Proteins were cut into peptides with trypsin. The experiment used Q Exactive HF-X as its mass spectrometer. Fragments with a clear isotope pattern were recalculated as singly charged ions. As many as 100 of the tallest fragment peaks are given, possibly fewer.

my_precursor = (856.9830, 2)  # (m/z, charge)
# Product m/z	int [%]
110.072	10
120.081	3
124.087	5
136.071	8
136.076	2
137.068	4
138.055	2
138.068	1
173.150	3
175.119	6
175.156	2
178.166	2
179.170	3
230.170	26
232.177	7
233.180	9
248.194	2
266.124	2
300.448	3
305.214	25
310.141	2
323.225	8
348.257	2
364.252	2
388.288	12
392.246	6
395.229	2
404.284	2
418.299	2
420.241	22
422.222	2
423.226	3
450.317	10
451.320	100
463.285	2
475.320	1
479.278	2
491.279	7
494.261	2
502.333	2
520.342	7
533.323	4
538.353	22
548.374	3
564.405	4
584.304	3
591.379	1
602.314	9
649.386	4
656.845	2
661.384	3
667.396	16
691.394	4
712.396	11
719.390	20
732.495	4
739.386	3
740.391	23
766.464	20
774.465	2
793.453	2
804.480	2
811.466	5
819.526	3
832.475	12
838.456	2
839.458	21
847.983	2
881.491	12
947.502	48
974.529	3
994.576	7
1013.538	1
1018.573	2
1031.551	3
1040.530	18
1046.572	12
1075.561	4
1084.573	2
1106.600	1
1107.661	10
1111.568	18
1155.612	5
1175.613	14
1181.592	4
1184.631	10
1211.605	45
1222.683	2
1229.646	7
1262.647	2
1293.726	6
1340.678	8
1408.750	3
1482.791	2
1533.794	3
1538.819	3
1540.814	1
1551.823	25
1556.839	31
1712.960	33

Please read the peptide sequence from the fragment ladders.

The neutral mass calculated from the precursor m/z 856.9830 and charge 2+ is 1711.951 Da.

Start at 19.018 (water plus a proton) and follow the y series from the C-terminus:
y1 451.320: +432.302 = K(+304.21)
y2 538.353: +87.033 = S
y3 667.396: +129.043 = E
y4 766.464: +99.068 = V
y5 881.491: +115.027 = D
y6 994.576: +113.085 = L/I
y7 1107.661: +113.085 = L/I
y8 1222.683: +115.022 = D
y9 1293.726: +71.043 = A
Subtracting the last y ion from MH+: 419.23 = D with the terminal +304.21

The b series is read from the N-terminus and starts from a proton (1.007):
b1 420.241: +419.234 = D with the terminal +304.21
b2 491.279: +71.038 = A
b4 719.390: +228.111 = a mass that would fit D + L/I, or E + V, or M + P
b5 832.475: +113.085 = L/I
b6 947.502: +115.027 = D
b7 1046.572: +99.070 = V
b8 1175.613: +129.041 = E
b9 1262.647: +87.034 = S
Whole peptide (MH+, less water) minus the last b ion: 432.30 = K(+304.21)

Peptide matched to the spectrum: (tmtpro)-DADLLDVESK(tmtpro), computed mass 1711.949 Da. The steps do not tell L from I, so the letters chosen there are not shown by the ladders.

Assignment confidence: near certain, 99%
Peak labels: 305.214 intact tag, 392.246 a1, 420.241 b1, 451.320 y1, 463.285 a2, 491.279 b2, 520.342 y2-H2O, 538.353 y2, 649.386 y3-H2O, 667.396 y3, 691.394 a4, 719.390 b4, 766.464 y4, 804.480 a5, 832.475 b5, 847.983 parent-H2O^2+, 881.491 y5, 947.502 b6, 994.576 y6, 1018.573 a7, 1046.572 b7, 1107.661 y7, 1175.613 b8, 1222.683 y8, 1262.647 b9, 1293.726 y9, 1712.960 parent